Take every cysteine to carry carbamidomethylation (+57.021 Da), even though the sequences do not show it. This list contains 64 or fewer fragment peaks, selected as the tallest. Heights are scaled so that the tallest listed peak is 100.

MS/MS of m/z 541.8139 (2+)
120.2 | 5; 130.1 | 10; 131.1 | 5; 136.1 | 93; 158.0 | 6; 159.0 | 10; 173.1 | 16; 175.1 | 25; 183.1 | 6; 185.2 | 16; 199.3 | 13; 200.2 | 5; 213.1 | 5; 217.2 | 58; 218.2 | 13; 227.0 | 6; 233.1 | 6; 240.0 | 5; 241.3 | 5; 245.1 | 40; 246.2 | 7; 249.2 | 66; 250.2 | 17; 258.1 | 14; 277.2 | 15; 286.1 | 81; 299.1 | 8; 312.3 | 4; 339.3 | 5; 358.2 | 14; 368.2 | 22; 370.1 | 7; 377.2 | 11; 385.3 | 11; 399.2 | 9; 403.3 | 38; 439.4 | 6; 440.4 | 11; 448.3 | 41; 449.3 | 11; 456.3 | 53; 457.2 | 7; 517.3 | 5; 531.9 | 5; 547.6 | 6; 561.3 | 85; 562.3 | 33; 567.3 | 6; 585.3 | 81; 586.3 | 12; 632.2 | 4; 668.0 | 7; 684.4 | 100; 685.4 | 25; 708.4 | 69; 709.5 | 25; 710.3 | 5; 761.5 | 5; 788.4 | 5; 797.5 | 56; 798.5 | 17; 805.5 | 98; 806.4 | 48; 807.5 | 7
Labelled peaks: y1 175.1; y3 385.3; y4 456.3; y5 585.3; y6 684.4; y7 797.5; b2 173.1; b3 286.1; b4 399.2; y1-NH3 158.0; y3-NH3 368.2; y5-H2O 567.3; a3 258.1; y4 M+1 457.2; y5 M+1 586.3; y6 M+1 685.4; y7 M+1 798.5
Leading candidate: DGLLVEAPLR (confident, 99%)
Formula: C48H83N13O15
Stretches of unproven order: D1-G2, P8-L9

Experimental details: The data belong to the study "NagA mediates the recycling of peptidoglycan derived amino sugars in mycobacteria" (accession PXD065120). Source species: Mycolicibacterium smegmatis. The peptides result from digestion with trypsin. Instrument of acquisition: Orbitrap Fusion. Expect fragment mass errors of up to 0.5 m/z.